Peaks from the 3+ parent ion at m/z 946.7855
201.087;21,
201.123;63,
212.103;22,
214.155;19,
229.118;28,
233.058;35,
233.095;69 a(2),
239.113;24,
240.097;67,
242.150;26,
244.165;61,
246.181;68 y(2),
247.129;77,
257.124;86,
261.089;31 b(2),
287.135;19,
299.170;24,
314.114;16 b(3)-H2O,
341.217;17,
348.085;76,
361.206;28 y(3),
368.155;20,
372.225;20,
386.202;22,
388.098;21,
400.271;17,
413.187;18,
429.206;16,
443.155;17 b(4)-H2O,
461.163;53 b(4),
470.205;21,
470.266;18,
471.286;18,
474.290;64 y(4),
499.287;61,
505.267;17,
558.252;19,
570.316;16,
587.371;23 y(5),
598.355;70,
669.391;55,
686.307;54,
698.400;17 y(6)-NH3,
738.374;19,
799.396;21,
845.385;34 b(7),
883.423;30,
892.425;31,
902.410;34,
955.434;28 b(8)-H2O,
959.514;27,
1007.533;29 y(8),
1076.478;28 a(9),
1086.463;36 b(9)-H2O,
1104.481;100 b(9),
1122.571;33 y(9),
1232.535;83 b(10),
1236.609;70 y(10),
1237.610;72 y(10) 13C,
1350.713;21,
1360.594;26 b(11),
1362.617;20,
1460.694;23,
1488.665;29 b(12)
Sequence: EMAEIRDQMQQQLNDYEQLLDVK at M+1 [90%]
Modifications: none | Calculated mass: 2836.3371 Da | Matched intensity: 41% | Protein match: Lamin-B1 (LMNB1, P20700) | Position in protein: 345-367 | Taxon: Homo sapiens | Order not shown by the fragments: E1-M2, A3-E4, I5-D7, Q8-M9, Y16-Q18, V22-K23

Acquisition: Species: Homo sapiens. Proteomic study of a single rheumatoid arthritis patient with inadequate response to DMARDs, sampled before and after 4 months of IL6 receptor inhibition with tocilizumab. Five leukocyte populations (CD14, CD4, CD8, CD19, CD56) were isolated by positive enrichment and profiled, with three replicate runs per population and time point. Experimental condition: clinical group: rheumatoid arthritis; material: CD4+ T cells; treatment: tocilizumab; time: 4 months; method: LC-MS/MS Q Exactive. Enzyme: trypsin. Fragmentation mode: HCD.